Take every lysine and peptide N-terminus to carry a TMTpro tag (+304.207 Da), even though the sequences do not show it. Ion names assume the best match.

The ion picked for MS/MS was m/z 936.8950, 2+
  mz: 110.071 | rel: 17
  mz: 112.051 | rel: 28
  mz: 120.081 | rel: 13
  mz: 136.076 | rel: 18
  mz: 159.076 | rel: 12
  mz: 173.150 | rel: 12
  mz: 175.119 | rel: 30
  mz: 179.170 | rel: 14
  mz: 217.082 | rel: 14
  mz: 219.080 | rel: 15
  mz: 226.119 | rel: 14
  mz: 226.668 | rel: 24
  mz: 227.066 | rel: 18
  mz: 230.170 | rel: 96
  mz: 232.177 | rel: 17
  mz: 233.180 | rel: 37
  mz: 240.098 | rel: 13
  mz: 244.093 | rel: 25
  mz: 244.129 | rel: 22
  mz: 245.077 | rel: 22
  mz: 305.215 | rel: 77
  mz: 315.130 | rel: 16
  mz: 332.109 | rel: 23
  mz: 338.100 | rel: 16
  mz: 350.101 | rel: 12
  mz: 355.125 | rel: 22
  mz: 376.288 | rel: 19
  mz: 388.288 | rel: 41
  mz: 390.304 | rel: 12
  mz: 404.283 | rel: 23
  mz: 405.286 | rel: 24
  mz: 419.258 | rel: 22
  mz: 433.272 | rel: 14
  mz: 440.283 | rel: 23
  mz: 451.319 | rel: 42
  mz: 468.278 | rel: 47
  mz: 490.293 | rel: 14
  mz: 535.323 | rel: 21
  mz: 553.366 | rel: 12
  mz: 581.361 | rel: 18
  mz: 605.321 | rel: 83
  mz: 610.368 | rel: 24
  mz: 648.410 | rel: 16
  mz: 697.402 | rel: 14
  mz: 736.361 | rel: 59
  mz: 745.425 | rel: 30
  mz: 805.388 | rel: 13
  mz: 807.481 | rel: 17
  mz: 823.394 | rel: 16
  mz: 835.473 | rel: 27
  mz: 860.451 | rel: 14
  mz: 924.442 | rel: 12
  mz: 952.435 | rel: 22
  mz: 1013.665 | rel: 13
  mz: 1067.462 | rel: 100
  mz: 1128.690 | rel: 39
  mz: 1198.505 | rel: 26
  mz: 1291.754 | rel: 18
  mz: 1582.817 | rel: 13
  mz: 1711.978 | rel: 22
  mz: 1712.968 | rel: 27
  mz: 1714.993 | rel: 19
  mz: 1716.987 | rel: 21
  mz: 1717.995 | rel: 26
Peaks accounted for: b_1 = 419.258, b_2 = 490.293, b_3 = 605.321, b_4 = 736.361, b_5 = 823.394, b_6 = 952.435, b_7 = 1067.462, b_8 = 1198.505, b_5-H2O = 805.388, a_6 = 924.442, QDA internal = 315.130, SED internal = 332.109, intact tag = 305.215
Proposed peptides: {"NADMSEDMQQDAVD": 0.99}
Modifications: only the fixed ones; Chemical formula: C67[13C]7H118N18[15N]2O32S2; Calculated mass: 1871.7838 Da; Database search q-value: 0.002; Measured neutral mass: 1871.775 Da; Termini: one end was not made by the enzyme; Order not shown by the fragments: Q9-D14

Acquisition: Species: Homo sapiens. Experimental condition: strain: LNCaP; material: nuclear lysate. The digesting enzyme was trypsin. The instrument was Orbitrap Exploris 480, and the fragmentation method was HCD.